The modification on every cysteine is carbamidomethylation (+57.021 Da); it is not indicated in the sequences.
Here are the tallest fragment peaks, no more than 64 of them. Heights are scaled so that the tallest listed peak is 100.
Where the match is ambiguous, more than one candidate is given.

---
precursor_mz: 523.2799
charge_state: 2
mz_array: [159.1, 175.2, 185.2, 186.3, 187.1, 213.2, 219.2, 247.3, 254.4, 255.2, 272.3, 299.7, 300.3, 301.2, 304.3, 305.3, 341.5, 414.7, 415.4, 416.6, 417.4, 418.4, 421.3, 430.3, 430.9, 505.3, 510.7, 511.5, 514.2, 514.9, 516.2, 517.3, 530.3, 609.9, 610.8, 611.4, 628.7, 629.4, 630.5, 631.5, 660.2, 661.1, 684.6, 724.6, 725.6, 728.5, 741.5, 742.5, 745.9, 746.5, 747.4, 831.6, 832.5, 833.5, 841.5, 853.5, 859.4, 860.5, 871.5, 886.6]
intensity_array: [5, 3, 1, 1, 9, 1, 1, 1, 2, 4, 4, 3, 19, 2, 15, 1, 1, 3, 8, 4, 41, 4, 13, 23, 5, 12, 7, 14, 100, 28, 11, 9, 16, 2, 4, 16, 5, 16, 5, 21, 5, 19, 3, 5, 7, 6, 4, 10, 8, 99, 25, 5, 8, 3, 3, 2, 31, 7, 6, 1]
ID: DAIDTIIER, probability 99%
Molecular formula: C44H76N12O17; Theoretical neutral mass: 1044.5451 Da; Mass error: +0.1 ppm; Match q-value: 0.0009; Protein: GTPase Der (der, B1XLH8); Protein positions: 213-221; Precursor neutral mass: 1044.545 Da
Ion assignments: {"159.1": "a2", "175.2": "y1", "187.1": "b2", "272.3": "a3", "300.3": "b3", "304.3": "y2", "415.4": "b4", "417.4": "y3", "418.4": "y3 M+1", "430.3": "y7^2+", "514.2": "prec-H2O^2+", "516.2": "b5", "530.3": "y4", "611.4": "b6-H2O", "629.4": "b6", "630.5": "b6 M+1", "631.5": "y5", "724.6": "b7-H2O", "728.5": "y6-H2O", "742.5": "b7", "746.5": "y6", "747.4": "y6 M+1", "841.5": "y7-H2O", "853.5": "b8-H2O", "859.4": "y7", "860.5": "y7 M+1", "871.5": "b8"}

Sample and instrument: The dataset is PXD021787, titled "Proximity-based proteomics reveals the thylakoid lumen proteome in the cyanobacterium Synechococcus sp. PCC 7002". The study's record names Synechococcus sp. and Picosynechococcus sp. PCC 7002. Recorded for this sample: strain: PCC 7002; material: cells; medium: A+ medium, 37 °C, continuous light; treatment: biotin-phenol 2.5 mM 30 min then H2O2 10 mM 1 min (APEX2 labelling); extract: streptavidin enrichment of biotinylated proteins, on-bead trypsin digest. Protein cleavage by trypsin. What were the spectra measured on? Q Exactive HF-X. The fragment scans are low resolution (about ±0.5 m/z).